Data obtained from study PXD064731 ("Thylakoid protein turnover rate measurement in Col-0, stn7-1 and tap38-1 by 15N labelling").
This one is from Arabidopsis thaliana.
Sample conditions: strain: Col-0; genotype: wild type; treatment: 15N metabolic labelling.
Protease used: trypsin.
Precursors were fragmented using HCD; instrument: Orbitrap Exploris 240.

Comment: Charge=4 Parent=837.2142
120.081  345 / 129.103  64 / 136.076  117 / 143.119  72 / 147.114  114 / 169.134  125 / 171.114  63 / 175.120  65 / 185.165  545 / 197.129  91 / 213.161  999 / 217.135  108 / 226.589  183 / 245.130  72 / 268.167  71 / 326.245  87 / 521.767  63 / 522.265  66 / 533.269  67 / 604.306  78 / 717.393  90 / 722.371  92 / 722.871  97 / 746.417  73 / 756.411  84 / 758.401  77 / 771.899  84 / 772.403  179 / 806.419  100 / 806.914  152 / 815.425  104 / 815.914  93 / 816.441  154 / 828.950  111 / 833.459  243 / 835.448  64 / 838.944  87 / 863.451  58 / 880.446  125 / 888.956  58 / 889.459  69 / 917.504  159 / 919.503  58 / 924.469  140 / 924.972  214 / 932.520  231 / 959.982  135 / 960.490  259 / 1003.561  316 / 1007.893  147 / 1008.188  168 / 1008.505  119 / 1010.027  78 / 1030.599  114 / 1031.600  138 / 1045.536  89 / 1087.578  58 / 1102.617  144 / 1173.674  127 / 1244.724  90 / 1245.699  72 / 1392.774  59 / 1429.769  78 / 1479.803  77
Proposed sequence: VLIPVAVC(cam)HALGHVTSNVSFAAVAVSFTHTIK (0.90)
Elemental formula: C153H245N41O41S | Theoretical neutral mass: 3344.8067 Da | Precursor mass error: +6.3 ppm | Share of listed intensity explained: 47% | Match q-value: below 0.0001 | Observed mass: 3344.828 Da | Order not shown by the fragments: V1-L2, P4-L11, G12-F20, F27-I31
Explained peaks: 213.161: b2 | 185.165: a2 | 120.081: Imm-F | 1003.561: y9 | 833.459: y7 | 932.520: y8 | 816.441: y7-NH3 | 1102.617: y10 | 1173.674: b11 | 169.134: int(PV-CO) | 147.114: y1 | 815.425: y7-H2O | 197.129: int(PV) | 1244.724: y12 | 326.245: b3 | 746.417: y6 | 143.119: int(VA-CO) | 268.167: int(PVA) | 129.103: y1-H2O | 171.114: int(VA)